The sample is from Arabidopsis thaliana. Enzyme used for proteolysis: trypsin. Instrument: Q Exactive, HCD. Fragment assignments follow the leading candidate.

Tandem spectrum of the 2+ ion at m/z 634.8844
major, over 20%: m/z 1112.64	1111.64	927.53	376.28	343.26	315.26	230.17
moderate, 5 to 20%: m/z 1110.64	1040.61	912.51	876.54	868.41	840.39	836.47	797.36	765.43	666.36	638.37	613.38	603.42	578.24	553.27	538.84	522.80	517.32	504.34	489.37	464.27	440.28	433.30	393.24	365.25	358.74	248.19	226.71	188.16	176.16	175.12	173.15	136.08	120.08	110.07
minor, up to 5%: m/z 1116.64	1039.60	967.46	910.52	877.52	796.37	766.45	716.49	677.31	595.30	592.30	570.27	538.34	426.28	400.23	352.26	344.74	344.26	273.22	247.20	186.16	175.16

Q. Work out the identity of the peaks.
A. imm Y = 136.08 | whole tag = 230.17 | y5++ = 358.74 | a1 = 365.25 | y1 = 376.28 | b1 = 393.24 | y2 = 433.30 | y3 = 504.34 | b2 = 553.27 | y4 = 603.42 | a3 = 638.37 | b3 = 666.36 | y5 = 716.49 | b4 = 765.43 | b4 M+1 = 766.45 | b5 = 836.47 | y6 = 876.54

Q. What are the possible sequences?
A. (tmt)-YC(cam)IVAGK(tmt) (99%)

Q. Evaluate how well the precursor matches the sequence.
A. The calculated value is m/z 634.8755, and the resulting error is +14.0 ppm.

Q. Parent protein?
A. 3-oxoacyl-[acyl-carrier-protein] synthase I, chloroplastic (KAS1, P52410), residues 134 to 140 (other genes whose proteins hold it: 1).